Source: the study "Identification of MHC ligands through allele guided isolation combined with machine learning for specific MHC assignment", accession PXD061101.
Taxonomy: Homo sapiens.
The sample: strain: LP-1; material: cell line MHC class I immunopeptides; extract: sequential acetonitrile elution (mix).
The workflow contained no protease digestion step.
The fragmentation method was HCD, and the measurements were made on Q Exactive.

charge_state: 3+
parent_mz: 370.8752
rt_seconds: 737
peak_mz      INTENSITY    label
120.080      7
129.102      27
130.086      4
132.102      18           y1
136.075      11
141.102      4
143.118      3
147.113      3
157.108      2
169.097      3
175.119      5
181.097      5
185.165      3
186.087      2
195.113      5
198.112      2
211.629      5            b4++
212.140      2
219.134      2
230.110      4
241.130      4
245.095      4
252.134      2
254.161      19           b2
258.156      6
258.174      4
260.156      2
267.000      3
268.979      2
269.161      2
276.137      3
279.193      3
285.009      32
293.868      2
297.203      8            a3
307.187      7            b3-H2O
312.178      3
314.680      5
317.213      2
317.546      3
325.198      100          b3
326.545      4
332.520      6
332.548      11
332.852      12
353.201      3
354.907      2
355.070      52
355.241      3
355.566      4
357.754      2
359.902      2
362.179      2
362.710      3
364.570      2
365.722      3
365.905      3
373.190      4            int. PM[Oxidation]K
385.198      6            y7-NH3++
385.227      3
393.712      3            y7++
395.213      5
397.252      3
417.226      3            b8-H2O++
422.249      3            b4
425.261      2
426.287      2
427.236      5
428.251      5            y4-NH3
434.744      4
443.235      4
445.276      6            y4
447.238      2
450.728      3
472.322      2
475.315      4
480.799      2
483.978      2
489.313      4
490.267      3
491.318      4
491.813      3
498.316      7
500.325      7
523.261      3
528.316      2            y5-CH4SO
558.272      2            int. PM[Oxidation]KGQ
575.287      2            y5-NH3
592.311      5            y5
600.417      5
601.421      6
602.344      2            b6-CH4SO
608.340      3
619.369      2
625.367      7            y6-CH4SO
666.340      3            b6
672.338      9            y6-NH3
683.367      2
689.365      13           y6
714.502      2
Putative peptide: RPAPPM[Oxidation]KGQL
P(correct): 99%
PTMs: oxidation on M6 | Molecular formula: C48H83N15O13S | Precursor error: +2.0 ppm | Intensity explained: 37%